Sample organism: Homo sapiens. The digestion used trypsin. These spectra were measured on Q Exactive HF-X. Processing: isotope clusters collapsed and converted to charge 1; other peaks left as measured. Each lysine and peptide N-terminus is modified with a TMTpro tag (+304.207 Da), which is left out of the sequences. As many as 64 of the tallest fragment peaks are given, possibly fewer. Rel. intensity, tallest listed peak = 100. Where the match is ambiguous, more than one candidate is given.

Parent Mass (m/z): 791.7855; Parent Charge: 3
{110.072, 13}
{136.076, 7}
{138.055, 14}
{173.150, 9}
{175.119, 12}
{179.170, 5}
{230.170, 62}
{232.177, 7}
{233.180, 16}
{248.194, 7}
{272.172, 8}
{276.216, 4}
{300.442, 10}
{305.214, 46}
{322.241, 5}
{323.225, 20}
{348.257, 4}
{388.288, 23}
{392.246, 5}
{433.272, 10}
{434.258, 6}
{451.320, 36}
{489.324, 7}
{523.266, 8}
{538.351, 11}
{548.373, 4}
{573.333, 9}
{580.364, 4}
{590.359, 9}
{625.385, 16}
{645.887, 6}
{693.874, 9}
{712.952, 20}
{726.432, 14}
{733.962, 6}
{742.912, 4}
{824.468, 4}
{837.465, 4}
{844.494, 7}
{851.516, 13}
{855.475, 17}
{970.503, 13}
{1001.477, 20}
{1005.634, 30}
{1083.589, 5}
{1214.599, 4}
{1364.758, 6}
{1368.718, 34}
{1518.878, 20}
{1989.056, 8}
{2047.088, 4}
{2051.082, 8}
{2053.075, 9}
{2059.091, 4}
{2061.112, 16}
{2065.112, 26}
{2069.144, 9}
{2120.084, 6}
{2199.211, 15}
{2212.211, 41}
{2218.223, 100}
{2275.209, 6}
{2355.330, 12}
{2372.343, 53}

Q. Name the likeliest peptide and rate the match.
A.
* PGNKPTSLDETSSK: 0.99

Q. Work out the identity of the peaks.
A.
tag ion 305.21
y1 451.32
y2 538.35
b3 573.33
y3 625.39
b7²⁺ 645.89
y4 726.43
b10²⁺ 824.47
y5-H2O 837.47
y5 855.48
y6 970.50
b4 1005.63
y7 1083.59
y10 1368.72
b9 1518.88

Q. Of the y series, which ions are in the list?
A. y1, y2, y3, y4, y5, y6, y7 and y10.

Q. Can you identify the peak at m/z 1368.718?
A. At m/z 1368.718 the ion is y10, which denotes the last 10 residues (PTSLDETSSK), charge 1+.

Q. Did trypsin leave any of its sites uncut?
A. Zero.